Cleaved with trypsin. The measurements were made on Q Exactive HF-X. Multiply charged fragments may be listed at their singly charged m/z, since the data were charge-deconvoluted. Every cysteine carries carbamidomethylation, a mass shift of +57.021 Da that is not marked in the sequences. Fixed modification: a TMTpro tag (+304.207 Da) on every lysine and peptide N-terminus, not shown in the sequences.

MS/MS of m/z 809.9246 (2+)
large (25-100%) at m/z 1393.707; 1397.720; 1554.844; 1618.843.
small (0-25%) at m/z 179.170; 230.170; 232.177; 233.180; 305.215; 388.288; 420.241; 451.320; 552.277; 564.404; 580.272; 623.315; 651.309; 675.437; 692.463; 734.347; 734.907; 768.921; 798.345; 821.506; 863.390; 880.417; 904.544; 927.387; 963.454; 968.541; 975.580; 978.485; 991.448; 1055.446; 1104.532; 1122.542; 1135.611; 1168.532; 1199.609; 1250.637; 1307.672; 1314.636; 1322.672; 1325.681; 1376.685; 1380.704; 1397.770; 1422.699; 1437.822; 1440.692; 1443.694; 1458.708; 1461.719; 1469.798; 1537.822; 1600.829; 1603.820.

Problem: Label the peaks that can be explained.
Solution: [(305.215, "whole tag"), (420.241, "b1"), (451.320, "y1"), (552.277, "a2"), (564.404, "y2"), (580.272, "b2"), (623.315, "a3"), (651.309, "b3"), (675.437, "y3-NH3"), (692.463, "y3"), (734.347, "b4-CH4SO"), (798.345, "b4"), (821.506, "y4"), (863.390, "b5-CH4SO"), (904.544, "y5-CH4SO"), (927.387, "b5"), (968.541, "y5"), (975.580, "y6-CH4SO"), (991.448, "b6-CH4SO"), (1055.446, "b6"), (1104.532, "b7-CH4SO"), (1135.611, "y7-CH4SO"), (1168.532, "b7"), (1199.609, "y7"), (1618.843, "prec")]

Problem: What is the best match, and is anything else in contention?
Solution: DCAM(ox)EQLK
Certainty: confident, 99%
Lower-ranked matches: -

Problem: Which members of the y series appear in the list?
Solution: y1, y2, y3, y4, y5 and y7.